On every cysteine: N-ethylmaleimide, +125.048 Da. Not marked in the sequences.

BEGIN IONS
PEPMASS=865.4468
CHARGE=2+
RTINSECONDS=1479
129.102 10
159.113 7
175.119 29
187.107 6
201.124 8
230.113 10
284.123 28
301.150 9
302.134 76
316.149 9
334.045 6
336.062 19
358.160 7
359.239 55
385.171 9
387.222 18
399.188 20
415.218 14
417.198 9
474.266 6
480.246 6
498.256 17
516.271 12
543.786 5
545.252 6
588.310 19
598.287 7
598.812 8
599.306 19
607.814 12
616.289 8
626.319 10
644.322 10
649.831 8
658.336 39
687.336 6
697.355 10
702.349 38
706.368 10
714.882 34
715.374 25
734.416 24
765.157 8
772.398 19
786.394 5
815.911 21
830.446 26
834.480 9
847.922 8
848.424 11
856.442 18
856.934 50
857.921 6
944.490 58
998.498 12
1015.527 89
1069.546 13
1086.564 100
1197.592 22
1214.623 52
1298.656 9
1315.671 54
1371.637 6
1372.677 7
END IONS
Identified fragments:
- 159.11: a2
- 175.12: y1
- 187.11: b2
- 230.11: int. TQ
- 284.12: b3-H2O
- 301.15: int. TQA
- 302.13: b3
- 316.15: int. SDL
- 359.24: y3
- 387.22: a4
- 415.22: b4
- 417.20: int. SDLT
- 474.27: y4
- 498.26: b5-H2O
- 516.27: b5
- 543.79: y10^2
- 588.31: y5
- 598.81: y11-H2O^2
- 599.31: y11-NH3^2
- 607.81: y11^2
- 626.32: b6-H2O
- 644.32: b6
- 649.83: y12-NH3^2
- 658.34: y12^2
- 697.36: b7-H2O
- 702.35: y6
- 706.37: y13-NH3^2
- 714.88: y13^2
- 772.40: y14^2
- 786.39: b8
- 815.91: y15^2
- 830.45: y7
- 856.44: precursor-H2O^2
- 856.93: precursor-NH3^2
- 944.49: y8
- 998.50: y9-NH3
- 1015.53: y9
- 1069.55: y10-NH3
- 1086.56: y10
- 1197.59: y11-NH3
- 1214.62: y11
- 1298.66: y12-NH3
- 1315.67: y12
- 1371.64: b13
Top candidate: VSDLTQAANKNNDALR
Probability correct: 99%
Modifications: none; Theoretical neutral mass: 1728.8755 Da; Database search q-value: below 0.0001; Source protein: Desmin (Des, P48675); Location: 299-314; Observed mass: 1728.879 Da; Order not shown by the fragments: A14-L15

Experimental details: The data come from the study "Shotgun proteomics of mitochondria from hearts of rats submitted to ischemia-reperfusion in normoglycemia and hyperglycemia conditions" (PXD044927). Sample organism: Rattus norvegicus. Conditions of this sample: material: cardiac mitochondria; treatment: ex vivo ischemia-reperfusion; medium: hyperglycemic Krebs-Henseleit buffer. Protein cleavage by trypsin. Acquisition was done on Q Exactive HF.